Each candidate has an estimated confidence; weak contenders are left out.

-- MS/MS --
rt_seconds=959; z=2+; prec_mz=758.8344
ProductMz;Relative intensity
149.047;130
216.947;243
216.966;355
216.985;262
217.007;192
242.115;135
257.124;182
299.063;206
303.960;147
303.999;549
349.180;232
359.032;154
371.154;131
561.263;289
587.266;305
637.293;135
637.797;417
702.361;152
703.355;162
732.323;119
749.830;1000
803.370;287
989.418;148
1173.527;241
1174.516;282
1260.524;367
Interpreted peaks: 257.12 -> b(2), 349.18 -> y(3), 371.15 -> int. PSGE, 561.26 -> y(5), 587.27 -> y(12)++, 732.32 -> y(7), 749.83 -> prec-H2O++, 803.37 -> y(8), 989.42 -> y(10), 1173.53 -> y(12), 1260.52 -> y(13)
Rank 1: QQSPSGEAGNPDSSR - 0.99
Chemical formula: C58H93N21O27; Calculated monoisotopic mass: 1515.6550 Da; Precursor error: -0.5 ppm; Intensity explained: 48%; Bond coverage: 7 of 14; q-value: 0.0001; Neutral mass: 1515.654 Da

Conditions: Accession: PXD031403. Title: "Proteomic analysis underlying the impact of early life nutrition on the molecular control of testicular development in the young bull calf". The sample comes from Bos taurus. Experimental condition: material: testes parenchyma. The peptides come from proteins digested with trypsin. The instrument in this experiment was Q Exactive; ions were fragmented by HCD.